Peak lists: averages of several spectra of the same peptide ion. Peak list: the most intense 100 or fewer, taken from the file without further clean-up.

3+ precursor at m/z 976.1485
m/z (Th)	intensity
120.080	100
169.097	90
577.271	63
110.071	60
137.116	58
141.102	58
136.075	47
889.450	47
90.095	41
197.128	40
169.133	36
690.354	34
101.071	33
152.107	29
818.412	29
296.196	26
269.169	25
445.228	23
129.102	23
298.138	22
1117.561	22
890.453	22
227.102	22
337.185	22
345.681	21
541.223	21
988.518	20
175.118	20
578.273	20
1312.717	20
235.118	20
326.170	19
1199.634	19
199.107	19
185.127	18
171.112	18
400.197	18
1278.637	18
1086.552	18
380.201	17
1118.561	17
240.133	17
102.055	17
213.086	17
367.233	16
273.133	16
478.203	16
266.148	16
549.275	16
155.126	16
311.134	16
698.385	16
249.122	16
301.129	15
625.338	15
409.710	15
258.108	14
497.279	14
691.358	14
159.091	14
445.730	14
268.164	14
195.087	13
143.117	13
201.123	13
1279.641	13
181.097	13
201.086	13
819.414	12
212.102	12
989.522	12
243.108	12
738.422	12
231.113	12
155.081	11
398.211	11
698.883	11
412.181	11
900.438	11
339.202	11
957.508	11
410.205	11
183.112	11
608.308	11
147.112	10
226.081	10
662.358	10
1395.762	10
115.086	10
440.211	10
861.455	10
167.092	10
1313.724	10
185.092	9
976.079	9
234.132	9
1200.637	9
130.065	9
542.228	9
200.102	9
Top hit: HGGPEVLQAVEFTPADPAENEIQVENK[+8.0142]
Confidence: confident, 99%
Next best: nothing close
Modifications: a heavy SILAC label on K27; Elemental formula: C121[13C]6H196N32[15N]2O45; Monoisotopic mass: 2925.4236 Da; Explained intensity: 49%; Cleavages seen: 15 of 26; Protein: Quinone oxidoreductase 1 (qorA, P28304); Organism: Escherichia coli
What each peak is: 120.08 immonium F, 577.27 b_6, 110.07 immonium H, 137.12 y_1-H2O, 889.45 b_9, 690.35 b_7, 101.07 immonium Q, 818.41 b_8, 269.17 y_2, 445.23 b_9++, 298.14 internal PAE, 1117.56 b_11, 890.45 b_9 13C, 345.68 b_7++, 541.22 internal PAENE, 988.52 b_10, 578.27 b_6 13C, 326.17 internal PEV, 1278.64 y_11, 380.20 y_3-H2O, 1118.56 b_11 13C, 102.06 immonium E, 478.20 b_5, 549.28 a_6, 155.13 y_1, 625.34 y_5, 409.71 b_8++, 497.28 y_4, 691.36 b_7 13C, 445.73 b_9++ 13C, 195.09 b_2, 1279.64 y_11 13C, 819.41 b_8 13C, 212.10 internal GGP, 989.52 b_10 13C, 738.42 y_6, 398.21 y_3, 412.18 internal PAEN, 900.44 b_18-NH3++, 410.21 b_8++ 13C, 608.31 y_5-NH3, 662.36 a_7, 861.46 a_9, 167.09 a_2, 542.23 internal PAENE 13C

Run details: Species: Escherichia coli. Peptides were fragmented with HCD.